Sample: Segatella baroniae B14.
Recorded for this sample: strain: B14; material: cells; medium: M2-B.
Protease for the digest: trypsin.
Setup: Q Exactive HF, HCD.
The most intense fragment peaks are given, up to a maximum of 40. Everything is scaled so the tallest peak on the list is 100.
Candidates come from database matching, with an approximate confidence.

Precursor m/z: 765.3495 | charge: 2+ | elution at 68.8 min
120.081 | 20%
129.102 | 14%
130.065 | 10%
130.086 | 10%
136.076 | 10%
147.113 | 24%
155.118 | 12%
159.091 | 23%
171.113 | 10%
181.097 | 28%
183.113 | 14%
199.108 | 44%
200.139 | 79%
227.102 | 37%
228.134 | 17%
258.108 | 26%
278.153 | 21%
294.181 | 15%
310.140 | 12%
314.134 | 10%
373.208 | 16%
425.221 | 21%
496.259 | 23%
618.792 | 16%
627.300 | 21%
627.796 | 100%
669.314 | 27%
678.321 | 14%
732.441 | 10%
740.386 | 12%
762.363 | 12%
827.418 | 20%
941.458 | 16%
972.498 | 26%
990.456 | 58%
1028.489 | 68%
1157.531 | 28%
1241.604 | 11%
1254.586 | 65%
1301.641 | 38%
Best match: SSTPESNSLMAFMK [very high]
Modifications: none | Elemental formula: C64H104N16O23S2 | Error: -3.7 ppm | Explained intensity: 65% | Bond coverage: 12 of 13 | From protein: Putative lipoprotein (PBR_0668, D8DZR1) | Measured neutral mass: 1528.684 Da
Explained peaks: F immonium at 120.08, y1-H2O at 129.10, y1-NH3 at 130.09, y1 at 147.11, int TP-CO at 171.11, int TP-H2O at 181.10, int TP at 199.11, int PE at 227.10, b3-H2O at 258.11, y2 at 278.15, int PES at 314.13, y3 at 425.22, y4 at 496.26, y11-H2O 2+ at 618.79, y5 at 627.30, y11 2+ at 627.80, y12-H2O 2+ at 669.31, y12 2+ at 678.32, y6 at 740.39, y7 at 827.42, y8 at 941.46, y9 at 1028.49, y10 at 1157.53, y11 at 1254.59